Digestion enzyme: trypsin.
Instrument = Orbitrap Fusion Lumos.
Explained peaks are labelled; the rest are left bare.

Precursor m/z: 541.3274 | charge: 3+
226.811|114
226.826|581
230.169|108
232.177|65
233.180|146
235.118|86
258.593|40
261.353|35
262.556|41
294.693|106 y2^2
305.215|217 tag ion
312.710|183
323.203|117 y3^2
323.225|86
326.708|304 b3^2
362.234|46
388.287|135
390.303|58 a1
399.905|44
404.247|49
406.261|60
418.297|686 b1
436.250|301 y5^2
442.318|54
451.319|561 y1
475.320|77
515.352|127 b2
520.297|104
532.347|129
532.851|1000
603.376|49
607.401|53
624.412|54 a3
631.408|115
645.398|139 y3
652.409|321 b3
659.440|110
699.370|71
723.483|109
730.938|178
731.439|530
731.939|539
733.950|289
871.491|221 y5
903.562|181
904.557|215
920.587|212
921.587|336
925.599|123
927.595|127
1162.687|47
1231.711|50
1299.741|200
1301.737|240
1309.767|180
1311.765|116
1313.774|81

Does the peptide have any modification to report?
Yes, the peptide bears a TMTpro tag on the N-terminus and a TMTpro tag on K9.

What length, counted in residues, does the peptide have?
9 residues long.

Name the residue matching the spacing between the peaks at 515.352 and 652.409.
Gap: 137.057 | Match: histidine (H) | Residue mass: 137.059

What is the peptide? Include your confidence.
[TMTpro]-LPHVPEGHK[TMTpro]
How sure: high, 99%
Other candidates: none found